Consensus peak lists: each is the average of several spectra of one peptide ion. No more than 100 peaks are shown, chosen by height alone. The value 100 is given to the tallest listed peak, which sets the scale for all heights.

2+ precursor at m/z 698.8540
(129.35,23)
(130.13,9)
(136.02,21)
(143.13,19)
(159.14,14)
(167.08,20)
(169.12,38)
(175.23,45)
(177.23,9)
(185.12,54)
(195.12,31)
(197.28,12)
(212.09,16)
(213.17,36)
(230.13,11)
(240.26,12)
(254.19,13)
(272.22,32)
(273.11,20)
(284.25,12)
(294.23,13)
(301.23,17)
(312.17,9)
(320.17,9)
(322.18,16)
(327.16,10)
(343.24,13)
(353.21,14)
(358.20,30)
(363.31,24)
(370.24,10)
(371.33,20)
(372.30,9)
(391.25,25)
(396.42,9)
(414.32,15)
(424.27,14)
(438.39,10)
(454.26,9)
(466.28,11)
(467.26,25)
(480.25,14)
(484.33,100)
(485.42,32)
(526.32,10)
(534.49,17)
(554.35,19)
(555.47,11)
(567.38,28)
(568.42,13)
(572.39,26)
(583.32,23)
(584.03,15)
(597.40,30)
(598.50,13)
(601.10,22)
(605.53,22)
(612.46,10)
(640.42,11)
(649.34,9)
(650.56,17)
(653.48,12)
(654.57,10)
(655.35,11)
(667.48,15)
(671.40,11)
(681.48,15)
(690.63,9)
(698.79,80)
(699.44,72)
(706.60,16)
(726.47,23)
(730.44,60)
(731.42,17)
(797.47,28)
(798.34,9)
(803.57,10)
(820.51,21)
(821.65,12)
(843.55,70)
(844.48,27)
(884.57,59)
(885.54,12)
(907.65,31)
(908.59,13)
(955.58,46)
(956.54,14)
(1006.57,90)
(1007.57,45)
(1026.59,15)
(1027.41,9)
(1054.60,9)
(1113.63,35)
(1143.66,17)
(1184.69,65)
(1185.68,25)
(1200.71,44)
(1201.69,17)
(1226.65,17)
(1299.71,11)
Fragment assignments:
175.23,y1
322.18,y2
480.25,y4
567.38,y5
730.44,y6
843.55,y7
1006.57,y8
1143.66,y9
572.39,y9++
1200.71,y10
601.10,y10++
1299.71,y11
650.56,y11++
197.28,b2
254.19,b3
391.25,b4
554.35,b5
667.48,b6
649.34,b6-H2O
169.12,a2
363.31,a4
526.32,a5
136.02,imm Y
568.42,y5 M+1
731.42,y6 M+1
844.48,y7 M+1
1007.57,y8 M+1
1201.69,y10 M+1
Possible sequences:
  PVGHYLYSSAFR [almost certain, 99%]
PTMs: none
Monoisotopic mass: 1395.6935 Da
Explained intensity: 33%

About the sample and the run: Organism: Zea mays. The data were collected using HCD fragmentation. Low-resolution MS/MS; allow 0.5 m/z on fragment masses.